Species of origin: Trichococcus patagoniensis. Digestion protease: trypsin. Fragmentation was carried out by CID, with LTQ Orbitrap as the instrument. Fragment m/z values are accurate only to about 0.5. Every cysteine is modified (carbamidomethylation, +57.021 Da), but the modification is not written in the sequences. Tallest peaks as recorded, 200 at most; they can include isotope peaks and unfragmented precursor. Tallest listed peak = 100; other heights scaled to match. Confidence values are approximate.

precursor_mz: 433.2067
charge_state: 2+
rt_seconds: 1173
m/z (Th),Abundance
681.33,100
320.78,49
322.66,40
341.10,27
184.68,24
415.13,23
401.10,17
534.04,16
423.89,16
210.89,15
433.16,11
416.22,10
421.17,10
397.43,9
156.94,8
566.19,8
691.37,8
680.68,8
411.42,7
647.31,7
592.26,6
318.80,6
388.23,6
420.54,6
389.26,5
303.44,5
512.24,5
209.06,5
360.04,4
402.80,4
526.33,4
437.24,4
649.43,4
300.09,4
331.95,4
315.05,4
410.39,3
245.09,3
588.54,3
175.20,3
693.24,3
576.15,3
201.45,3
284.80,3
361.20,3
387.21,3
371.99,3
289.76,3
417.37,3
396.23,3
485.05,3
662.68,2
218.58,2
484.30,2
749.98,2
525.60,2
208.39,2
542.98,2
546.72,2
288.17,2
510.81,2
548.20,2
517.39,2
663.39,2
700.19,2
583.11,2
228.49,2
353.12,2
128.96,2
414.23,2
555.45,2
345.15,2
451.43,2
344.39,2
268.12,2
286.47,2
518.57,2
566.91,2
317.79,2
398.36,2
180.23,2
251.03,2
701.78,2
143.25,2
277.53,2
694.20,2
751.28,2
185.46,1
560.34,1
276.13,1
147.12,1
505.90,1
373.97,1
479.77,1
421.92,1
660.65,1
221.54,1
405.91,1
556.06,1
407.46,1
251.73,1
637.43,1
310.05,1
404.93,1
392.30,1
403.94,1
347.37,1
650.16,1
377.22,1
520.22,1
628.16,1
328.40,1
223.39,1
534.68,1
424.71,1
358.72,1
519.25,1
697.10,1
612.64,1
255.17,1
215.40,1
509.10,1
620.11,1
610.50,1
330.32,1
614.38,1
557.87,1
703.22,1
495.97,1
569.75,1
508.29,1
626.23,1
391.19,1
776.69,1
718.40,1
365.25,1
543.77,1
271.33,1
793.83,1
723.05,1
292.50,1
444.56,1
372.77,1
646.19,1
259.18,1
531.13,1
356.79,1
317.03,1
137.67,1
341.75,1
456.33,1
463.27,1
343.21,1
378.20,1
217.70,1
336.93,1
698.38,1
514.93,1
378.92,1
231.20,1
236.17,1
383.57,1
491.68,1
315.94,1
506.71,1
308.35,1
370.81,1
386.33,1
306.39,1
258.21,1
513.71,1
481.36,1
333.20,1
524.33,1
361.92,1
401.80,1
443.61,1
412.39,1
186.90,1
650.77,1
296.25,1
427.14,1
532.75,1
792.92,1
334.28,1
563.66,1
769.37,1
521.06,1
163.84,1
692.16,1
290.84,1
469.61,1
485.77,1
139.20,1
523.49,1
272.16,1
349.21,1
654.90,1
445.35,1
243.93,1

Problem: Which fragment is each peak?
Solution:
| m/z | ion |
|---|---|
| 175.20 | y1+ +R |
| 437.24 | y3+ +FD |
| 566.19 | y4+ +E |
| 681.33 | y5+ +D |
| 341.10 | y5++ |
| 300.09 | b3+ +AID |
| 576.15 | b5+ +EF |
| 691.37 | b6+ +D |
| 401.10 | a4+ |
| 156.94 | a2+ or y1-H2O+ |

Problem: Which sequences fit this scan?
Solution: {"AIDEFDR": "good"}

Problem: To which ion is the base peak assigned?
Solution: Ion y5+ is the peak at m/z 681.33: the last 5 residues (DEFDR), charge 1+.

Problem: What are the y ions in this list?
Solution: y1, y3, y4 and y5.